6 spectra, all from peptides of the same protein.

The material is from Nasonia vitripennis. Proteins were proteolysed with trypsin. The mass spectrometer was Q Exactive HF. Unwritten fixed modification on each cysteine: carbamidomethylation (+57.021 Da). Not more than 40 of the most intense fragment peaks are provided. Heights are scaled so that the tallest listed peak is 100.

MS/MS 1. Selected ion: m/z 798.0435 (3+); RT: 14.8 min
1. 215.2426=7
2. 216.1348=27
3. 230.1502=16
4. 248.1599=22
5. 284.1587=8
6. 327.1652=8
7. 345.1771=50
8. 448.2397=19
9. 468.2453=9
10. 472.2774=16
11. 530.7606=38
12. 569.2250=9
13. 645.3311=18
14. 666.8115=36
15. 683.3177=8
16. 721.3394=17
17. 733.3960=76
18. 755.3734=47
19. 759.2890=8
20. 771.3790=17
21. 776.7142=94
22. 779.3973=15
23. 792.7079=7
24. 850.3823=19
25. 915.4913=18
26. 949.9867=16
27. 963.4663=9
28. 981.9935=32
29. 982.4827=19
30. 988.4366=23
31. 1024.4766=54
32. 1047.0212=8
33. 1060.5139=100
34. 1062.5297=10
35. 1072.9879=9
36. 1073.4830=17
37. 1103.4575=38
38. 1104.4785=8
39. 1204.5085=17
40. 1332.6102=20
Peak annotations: 248.1599 -> y2 +TK | 448.2397 -> y4 +AE | 721.3394 -> y7 +TGD | 850.3823 -> y8 +E | 963.4663 -> y9 +I | 1060.5139 -> y10 +P | 530.7606 -> y10++ | 645.3311 -> y12++ +TK | 1024.4766 -> y18++ | 683.3177 -> y18+++ | 216.1348 -> b2 +SK | 345.1771 -> b3 +E | 988.4366 -> b8 | 1103.4575 -> b9 +D | 1204.5085 -> b10 +T | 1332.6102 -> b11 +K | 666.8115 -> b11++ | 1072.9879 -> b19++ | 230.1502 -> y2-H2O | 327.1652 -> b3-H2O | 1073.4830 -> b19++ isotope
Sequences that fit:
1. SKEPCKEEDTKPIETGDAETK (near certain, 99%)

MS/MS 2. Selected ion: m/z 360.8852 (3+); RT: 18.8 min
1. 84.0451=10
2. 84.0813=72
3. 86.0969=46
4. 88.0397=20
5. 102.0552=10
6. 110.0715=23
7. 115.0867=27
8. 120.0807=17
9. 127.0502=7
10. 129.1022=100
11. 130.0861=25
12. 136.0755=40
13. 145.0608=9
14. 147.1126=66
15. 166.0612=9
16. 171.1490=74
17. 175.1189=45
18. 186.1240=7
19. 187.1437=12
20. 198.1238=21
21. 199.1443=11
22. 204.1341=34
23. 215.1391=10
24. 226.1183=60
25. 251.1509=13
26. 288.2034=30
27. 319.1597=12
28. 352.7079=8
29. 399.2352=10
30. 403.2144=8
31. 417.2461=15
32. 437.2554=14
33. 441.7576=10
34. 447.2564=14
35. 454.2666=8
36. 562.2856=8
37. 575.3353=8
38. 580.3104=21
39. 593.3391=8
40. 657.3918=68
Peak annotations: 147.1126 -> y1 +K | 204.1341 -> y2 +G | 319.1597 -> y3 +D | 447.2564 -> y4 +K | 657.3918 -> y6 +PI | 441.7576 -> y8++ +PQ | 199.1443 -> b2 +VV | 129.1022 -> y1-H2O | 130.0861 -> y1-NH3 | 186.1240 -> y2-H2O | 171.1490 -> a2 | 454.2666 -> int(PIKD) | 84.0451 -> Imm-Q-NH3 | 84.0813 -> Imm-K-NH3 | 86.0969 -> Imm-L/I | 88.0397 -> Imm-D
Sequences that fit:
1. VVPQPIKDGK (near certain, 99%)

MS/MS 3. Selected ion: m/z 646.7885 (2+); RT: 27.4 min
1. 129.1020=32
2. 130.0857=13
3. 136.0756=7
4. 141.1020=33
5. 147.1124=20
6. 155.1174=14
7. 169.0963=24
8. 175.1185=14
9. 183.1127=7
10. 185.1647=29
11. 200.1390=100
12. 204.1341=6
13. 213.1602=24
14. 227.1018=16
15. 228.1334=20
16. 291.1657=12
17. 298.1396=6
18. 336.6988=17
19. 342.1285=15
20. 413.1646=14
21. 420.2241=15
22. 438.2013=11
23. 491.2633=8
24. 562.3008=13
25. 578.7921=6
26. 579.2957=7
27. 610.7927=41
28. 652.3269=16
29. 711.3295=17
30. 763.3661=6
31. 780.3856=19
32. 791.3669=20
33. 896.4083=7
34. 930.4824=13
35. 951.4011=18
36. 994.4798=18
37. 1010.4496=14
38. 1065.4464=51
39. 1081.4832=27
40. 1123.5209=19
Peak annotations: 147.1124 -> y1 +K | 420.2241 -> y3 +CL | 491.2633 -> y4 +A | 562.3008 -> y5 +A | 791.3669 -> y7 +ND | 951.4011 -> y8 +C | 1065.4464 -> y9 +N | 228.1334 -> b2 +NI | 129.1020 -> y1-H2O | 130.0857 -> y1-NH3 | 200.1390 -> a2
Sequences that fit:
1. NINCNDAACLK (near certain, 99%)
Probably co-isolated: APEDVQTIM[Oxidation]SGK/2 at m/z 646.31, with 169.0963 -> b2 | 204.1341 -> y2 | 291.1657 -> y3 | 298.1396 -> b3 | 413.1646 -> b4 | 438.2013 -> y4 | 652.3269 -> y6 | 780.3856 -> y7 | 994.4798 -> y9 | 1123.5209 -> y10

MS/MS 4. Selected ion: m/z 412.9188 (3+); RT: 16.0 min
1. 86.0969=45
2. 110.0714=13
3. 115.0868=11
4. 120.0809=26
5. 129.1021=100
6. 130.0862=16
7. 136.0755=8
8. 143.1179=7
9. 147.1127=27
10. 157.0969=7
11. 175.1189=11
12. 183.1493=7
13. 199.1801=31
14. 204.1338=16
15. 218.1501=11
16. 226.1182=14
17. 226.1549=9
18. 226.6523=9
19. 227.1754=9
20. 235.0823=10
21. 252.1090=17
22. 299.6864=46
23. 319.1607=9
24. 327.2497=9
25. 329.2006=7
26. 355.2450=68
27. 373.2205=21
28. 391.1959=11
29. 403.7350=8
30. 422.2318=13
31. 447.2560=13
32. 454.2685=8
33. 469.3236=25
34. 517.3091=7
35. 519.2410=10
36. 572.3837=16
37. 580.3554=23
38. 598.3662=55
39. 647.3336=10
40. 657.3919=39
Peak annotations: 147.1127 -> y1 +K | 204.1338 -> y2 +G | 319.1607 -> y3 +D | 447.2560 -> y4 +K | 657.3919 -> y6 +PI | 329.2006 -> y6++ | 355.2450 -> b3 +RVV | 226.6523 -> b4++ +P | 580.3554 -> b5 +Q | 517.3091 -> b9++ | 129.1021 -> y1-H2O | 130.0862 -> y1-NH3 | 120.0809 -> b2-NH3++ | 327.2497 -> a3 | 454.2685 -> int(PIKD) | 86.0969 -> Imm-L/I
Sequences that fit:
1. RVVPQPIKDGK (near certain, 99%)

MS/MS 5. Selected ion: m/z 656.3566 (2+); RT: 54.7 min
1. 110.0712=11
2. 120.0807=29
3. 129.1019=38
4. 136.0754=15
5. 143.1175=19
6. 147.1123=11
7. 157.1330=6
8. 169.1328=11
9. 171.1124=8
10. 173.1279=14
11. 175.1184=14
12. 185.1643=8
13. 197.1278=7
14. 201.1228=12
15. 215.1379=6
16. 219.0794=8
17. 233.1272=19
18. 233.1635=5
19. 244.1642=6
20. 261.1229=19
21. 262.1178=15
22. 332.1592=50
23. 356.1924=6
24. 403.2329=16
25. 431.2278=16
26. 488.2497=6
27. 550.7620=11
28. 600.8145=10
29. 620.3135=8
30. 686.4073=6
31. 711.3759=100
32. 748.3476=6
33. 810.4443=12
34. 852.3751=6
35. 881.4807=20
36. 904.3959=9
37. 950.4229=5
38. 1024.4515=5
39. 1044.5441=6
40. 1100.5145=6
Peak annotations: 175.1184 -> y1 +R | 711.3759 -> y6 | 356.1924 -> y6++ | 810.4443 -> y7 +V | 881.4807 -> y8 +A | 1044.5441 -> y9 +Y | 171.1124 -> b2 +GI | 431.2278 -> b4 +PY | 143.1175 -> a2 | 403.2329 -> a4 | 332.1592 -> int(PYA) | 136.0754 -> Imm-Y
Sequences that fit:
1. GIPYAVPPVNER (near certain, 99%)

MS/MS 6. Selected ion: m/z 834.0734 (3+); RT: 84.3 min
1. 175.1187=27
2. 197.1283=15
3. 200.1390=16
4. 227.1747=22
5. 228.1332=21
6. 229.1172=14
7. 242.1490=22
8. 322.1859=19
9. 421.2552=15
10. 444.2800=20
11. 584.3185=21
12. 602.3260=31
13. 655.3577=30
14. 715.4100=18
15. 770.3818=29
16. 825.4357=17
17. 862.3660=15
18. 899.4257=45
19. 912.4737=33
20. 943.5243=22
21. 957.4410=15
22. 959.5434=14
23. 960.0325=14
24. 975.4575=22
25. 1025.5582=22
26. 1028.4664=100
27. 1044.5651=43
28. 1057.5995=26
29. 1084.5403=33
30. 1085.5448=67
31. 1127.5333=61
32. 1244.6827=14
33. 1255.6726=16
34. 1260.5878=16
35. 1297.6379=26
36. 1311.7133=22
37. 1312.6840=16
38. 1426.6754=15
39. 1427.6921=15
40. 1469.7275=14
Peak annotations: 175.1187 -> y1 +R | 322.1859 -> y2 +F | 421.2552 -> y3 +V | 584.3185 -> y4 +Y | 655.3577 -> y5 +A | 770.3818 -> y6 +D | 899.4257 -> y7 +E | 1028.4664 -> y8 +E | 1127.5333 -> y9 +V | 1297.6379 -> y11 +GL | 1426.6754 -> y12 +E | 228.1332 -> b2 +VQ | 862.3660 -> b8 | 975.4575 -> b9 +L | 1260.5878 -> b12 +VEG | 957.4410 -> b9-H2O | 200.1390 -> a2 | 229.1172 -> int(VE)
Sequences that fit:
1. VQTQTSCGLVEGLVEEDAYVFR (near certain, 99%)

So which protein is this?
Carboxylesterase type B domain-containing protein (100121165, A0A7M7G691).

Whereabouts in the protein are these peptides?
SKEPCKEEDTKPIETGDAETK (79-99), RVVPQPIKDGK (241-251), VVPQPIKDGK (242-251), VQTQTSCGLVEGLVEEDAYVFR (252-273), GIPYAVPPVNER (274-285), NINCNDAACLK (491-501).

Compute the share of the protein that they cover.
Coverage 10% (77/736 residues).